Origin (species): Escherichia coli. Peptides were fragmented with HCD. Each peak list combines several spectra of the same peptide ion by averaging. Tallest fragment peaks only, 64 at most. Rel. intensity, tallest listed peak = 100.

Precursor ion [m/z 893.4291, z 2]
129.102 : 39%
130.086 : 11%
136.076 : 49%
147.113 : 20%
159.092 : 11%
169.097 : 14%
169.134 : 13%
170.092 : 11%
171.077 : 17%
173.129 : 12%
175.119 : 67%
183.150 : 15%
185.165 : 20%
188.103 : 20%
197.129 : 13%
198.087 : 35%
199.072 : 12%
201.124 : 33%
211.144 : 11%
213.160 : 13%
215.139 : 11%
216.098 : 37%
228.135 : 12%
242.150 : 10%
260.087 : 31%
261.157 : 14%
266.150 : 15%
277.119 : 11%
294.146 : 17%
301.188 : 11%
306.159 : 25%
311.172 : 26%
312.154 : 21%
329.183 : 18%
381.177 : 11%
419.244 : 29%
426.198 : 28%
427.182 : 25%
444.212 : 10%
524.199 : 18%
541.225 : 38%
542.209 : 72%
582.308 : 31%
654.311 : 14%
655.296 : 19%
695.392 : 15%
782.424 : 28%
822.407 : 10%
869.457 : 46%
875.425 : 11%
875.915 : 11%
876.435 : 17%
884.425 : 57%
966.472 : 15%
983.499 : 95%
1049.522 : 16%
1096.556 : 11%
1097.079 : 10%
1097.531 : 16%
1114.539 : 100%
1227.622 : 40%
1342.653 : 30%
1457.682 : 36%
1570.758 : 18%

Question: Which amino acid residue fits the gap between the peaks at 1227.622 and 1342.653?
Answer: A residue mass of 115.027, that of aspartate (D), matches the observed gap of 115.031.

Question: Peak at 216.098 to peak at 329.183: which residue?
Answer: The difference is 113.085, which corresponds to leucine or isoleucine (L/I), residue mass 113.084.

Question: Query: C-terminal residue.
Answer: Arginine [R].

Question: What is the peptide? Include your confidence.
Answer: QSLDDLMNSSLYLMR
P(correct): 99%

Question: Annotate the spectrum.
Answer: 136.076 = imm. Y | 173.129 = internal-SL-CO | 175.119 = y1 | 188.103 = a2 | 198.087 = b2-H2O | 199.072 = b2-NH3 | 201.124 = internal-SL | 216.098 = b2 | 301.188 = a3 | 306.159 = y2 | 311.172 = b3-H2O | 312.154 = b3-NH3 | 329.183 = b3 | 419.244 = y3 | 426.198 = b4-H2O | 427.182 = b4-NH3 | 444.212 = b4 | 541.225 = b5-H2O | 542.209 = b5-NH3 | 582.308 = y4 | 654.311 = b6-H2O | 655.296 = b6-NH3 | 695.392 = y5 | 782.424 = y6 | 869.457 = y7 | 884.425 = parent-H2O 2+ | 966.472 = y8-NH3 | 983.499 = y8 | 1114.539 = y9 | 1227.622 = y10 | 1342.653 = y11 | 1457.682 = y12 | 1570.758 = y13